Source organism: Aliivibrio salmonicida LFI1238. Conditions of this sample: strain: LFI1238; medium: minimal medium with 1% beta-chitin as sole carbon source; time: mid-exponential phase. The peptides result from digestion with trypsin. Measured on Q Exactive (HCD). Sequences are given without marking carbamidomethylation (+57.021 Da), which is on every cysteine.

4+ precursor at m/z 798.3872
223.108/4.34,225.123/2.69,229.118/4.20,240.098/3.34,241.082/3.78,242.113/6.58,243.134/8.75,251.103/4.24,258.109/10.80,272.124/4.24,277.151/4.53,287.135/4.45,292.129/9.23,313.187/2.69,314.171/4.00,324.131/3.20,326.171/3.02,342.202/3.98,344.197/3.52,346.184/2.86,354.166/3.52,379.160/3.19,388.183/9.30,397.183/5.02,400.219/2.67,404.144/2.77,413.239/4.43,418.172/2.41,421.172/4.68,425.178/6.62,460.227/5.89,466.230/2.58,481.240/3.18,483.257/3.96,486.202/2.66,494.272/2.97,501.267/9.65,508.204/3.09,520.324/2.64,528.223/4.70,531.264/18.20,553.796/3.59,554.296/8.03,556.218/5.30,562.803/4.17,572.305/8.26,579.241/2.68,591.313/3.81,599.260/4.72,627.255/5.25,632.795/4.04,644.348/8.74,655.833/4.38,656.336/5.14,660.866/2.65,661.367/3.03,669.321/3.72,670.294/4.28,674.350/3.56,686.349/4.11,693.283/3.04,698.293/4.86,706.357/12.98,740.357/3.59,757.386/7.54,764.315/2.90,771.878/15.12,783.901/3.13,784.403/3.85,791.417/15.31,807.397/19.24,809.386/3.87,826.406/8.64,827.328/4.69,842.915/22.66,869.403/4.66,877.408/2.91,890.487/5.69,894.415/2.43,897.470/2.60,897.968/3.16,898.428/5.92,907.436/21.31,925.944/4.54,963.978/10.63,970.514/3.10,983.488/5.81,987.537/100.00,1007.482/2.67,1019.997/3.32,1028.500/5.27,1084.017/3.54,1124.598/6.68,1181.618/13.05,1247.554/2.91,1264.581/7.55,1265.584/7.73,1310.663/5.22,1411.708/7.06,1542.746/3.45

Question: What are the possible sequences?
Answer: TSAQLANASYQEIEAAMTEGHPVFIANNGR
Confidence: confident, 99%

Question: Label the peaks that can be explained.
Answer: 346.184 (y3 +NGR), 460.227 (y4 +N), 531.264 (y5 +A), 644.348 (y6 +I), 791.417 (y7 +F), 890.487 (y8 +V), 987.537 (y9 +P), 494.272 (y9^2+), 1124.598 (y10 +H), 562.803 (y10^2+), 1181.618 (y11 +G), 591.313 (y11^2+), 1310.663 (y12 +E), 655.833 (y12^2+), 1411.708 (y13 +T), 706.357 (y13^2+), 1542.746 (y14 +M), 771.878 (y14^2+), 807.397 (y15^2+ +A), 842.915 (y16^2+ +A), 907.436 (y17^2+ +E), 963.978 (y18^2+ +I), 1028.500 (y19^2+ +E), 388.183 (b4), 501.267 (b5 +L), 572.305 (b6 +A), 686.349 (b7 +N), 757.386 (b8 +A), 1007.482 (b10 +SY), 1264.581 (b12 +QE), 970.514 (y9-NH3), 898.428 (y17-H2O^2+), 1084.017 (y20-NH3^2+), 242.113 (b3-H2O), 483.257 (b5-H2O), 554.296 (b6-H2O), 669.321 (b7-NH3), 740.357 (b8-NH3), 826.406 (b9-H2O), 1247.554 (b12-NH3), 1265.584 (b24-NH3^2+), 223.108 (internal-SY-CO), 225.123 (internal-EI-H2O), 240.098 (internal-QE-H2O), 243.134 (internal-EI), 251.103 (internal-SY), 258.109 (internal-QE), 272.124 (internal-EAA), 287.135 (internal-SAQ), 292.129 (internal-YQ), 313.187 (internal-AQL), 314.171 (internal-IEA), 324.131 (internal-EGH), 344.197 (internal-PVF), 379.160 (internal-SYQ), 400.219 (internal-SAQL), 421.172 (internal-YQE), 425.178 (internal-TEGH), 508.204 (internal-SYQE), 656.336 (y12^2+ 13C)

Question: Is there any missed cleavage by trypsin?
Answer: Missed cleavages: none.

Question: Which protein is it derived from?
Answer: Bisucaberin biosynthesis protein C (bibC, B6EP94), residues 346 to 375.